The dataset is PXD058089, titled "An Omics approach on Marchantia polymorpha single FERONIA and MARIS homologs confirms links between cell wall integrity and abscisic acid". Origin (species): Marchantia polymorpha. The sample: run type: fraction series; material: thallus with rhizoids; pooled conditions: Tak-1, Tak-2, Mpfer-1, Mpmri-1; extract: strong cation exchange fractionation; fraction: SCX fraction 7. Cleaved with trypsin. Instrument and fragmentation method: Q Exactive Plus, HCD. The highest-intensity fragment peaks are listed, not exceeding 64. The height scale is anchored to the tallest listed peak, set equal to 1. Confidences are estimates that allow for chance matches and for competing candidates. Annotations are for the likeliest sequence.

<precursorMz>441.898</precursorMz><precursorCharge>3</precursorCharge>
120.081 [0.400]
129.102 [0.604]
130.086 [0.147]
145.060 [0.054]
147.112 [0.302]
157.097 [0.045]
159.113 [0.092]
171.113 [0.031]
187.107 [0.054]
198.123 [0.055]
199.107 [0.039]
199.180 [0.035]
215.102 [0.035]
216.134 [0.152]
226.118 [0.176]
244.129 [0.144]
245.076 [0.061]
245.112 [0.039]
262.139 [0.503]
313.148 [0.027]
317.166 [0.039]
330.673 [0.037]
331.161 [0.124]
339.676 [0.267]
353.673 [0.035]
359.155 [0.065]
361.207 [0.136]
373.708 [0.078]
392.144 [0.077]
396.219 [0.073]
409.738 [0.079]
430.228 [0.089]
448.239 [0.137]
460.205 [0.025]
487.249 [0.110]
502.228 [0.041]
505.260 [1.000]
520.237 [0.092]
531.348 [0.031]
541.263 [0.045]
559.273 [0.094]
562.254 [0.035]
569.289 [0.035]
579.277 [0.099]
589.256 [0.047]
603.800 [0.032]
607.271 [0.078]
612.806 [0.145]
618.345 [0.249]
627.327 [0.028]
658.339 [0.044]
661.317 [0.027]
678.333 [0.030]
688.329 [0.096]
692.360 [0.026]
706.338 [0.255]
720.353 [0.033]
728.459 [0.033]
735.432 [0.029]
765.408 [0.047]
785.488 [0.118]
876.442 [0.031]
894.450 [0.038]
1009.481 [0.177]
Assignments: y(1) = 147.11; y(2) = 262.14; y(3) = 361.21; y(4) = 448.24; y(5) = 505.26; y(6) = 618.35; y(7) = 765.41; y(8) = 894.45; y(9) = 1009.48; y(10)(2+) = 569.29; y(11)(2+) = 612.81; b(2) = 187.11; b(4) = 430.23; b(5) = 559.27; b(6) = 706.34; b(6)(2+) = 353.67; b(8) = 876.44; y(1)-H2O = 129.10; y(1)-NH3 = 130.09; y(2)-H2O = 244.13; y(2)-NH3 = 245.11; y(5)-H2O = 487.25; y(11)-H2O(2+) = 603.80; b(5)-H2O = 541.26; b(6)-H2O = 688.33; a(2) = 159.11; int. GS = 145.06; int. LG = 171.11; int. SK-H2O = 198.12; int. VD = 215.10; int. SK = 216.13; int. DE = 245.08; int. SKD-H2O = 313.15; int. SKD = 331.16; int. GSVD = 359.16; int. DEF = 392.14; int. SKDE = 460.21; int. KDEF = 520.24; immonium F = 120.08
What it could be:
1) VSKDEFLGSVDK - very high, 99%
Modifications: none
Chemical formula: C58H94N14O21
Calculated mass: 1322.6718 Da
Explained intensity: 79%
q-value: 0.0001
Source protein: EF-hand domain-containing protein (Mp_5g20600, A0AAF6BKG3)
Residues: 117-128
Species: Marchantia polymorpha
Precursor neutral mass: 1322.672 Da
Stretches of unproven order: none